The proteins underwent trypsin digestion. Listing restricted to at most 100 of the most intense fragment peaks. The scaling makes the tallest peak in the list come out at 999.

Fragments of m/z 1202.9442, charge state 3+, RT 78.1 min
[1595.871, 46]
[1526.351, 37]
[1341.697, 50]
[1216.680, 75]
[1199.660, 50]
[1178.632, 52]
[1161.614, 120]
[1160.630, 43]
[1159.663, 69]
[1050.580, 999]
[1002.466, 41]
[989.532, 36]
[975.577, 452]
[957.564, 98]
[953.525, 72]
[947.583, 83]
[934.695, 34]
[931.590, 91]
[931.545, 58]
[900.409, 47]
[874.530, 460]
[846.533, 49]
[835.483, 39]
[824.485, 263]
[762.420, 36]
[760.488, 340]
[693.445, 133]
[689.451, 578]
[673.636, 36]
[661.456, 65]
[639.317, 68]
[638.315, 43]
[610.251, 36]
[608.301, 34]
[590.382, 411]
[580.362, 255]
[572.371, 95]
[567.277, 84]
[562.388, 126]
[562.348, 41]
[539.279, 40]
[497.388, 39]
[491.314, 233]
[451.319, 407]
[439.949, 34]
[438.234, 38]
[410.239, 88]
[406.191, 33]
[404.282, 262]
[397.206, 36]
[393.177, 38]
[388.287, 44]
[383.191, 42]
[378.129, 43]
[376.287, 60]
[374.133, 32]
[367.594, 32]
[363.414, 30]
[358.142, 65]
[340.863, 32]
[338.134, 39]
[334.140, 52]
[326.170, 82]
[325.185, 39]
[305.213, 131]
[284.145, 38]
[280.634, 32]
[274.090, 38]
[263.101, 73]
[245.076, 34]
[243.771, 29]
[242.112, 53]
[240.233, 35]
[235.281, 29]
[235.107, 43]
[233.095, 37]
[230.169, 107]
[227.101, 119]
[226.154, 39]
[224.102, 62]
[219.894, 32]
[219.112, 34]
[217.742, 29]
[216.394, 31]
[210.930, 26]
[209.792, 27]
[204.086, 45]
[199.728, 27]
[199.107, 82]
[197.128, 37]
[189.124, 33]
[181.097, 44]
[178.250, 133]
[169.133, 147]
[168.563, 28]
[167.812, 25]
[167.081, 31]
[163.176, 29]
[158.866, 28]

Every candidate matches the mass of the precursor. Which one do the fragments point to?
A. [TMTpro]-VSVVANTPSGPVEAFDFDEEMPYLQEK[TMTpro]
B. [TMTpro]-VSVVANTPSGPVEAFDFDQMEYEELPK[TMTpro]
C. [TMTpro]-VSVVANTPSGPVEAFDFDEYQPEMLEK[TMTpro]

Candidate C, [TMTpro]-VSVVANTPSGPVEAFDFDEYQPEMLEK[TMTpro].

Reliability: 99%
Peak annotations:
169.133	internal-PV-28
181.097	internal-TP-18
197.128	internal-PV
199.107	internal-TP
219.112	internal-AF
224.102	internal-PSG-18
227.101	internal-PE
235.107	internal-FD-28
242.112	internal-PSG
245.076	internal-DE
263.101	internal-FD
305.213	tag ion
326.170	internal-PVE
334.140	internal-AFD
358.142	internal-PEM
376.287	a1
378.129	internal-DFD
383.191	internal-GPVE
397.206	internal-PVEA
404.282	b1
438.234	internal-PSGPV
451.319	y1
491.314	b2
562.348	y2-18
562.388	a3
567.277	internal-PSGPVE
572.371	b3-18
580.362	y2
590.382	b3
661.456	a4
689.451	b4
693.445	y3
760.488	b5
824.485	y4
846.533	a6
874.530	b6
947.583	a7
953.525	y5
957.564	b7-18
975.577	b7
1050.580	y6
1159.663	b9
1160.630	y7-18
1161.614	y7-17
1178.632	y7
1199.660	b10-17
1216.680	b10
1341.697	y8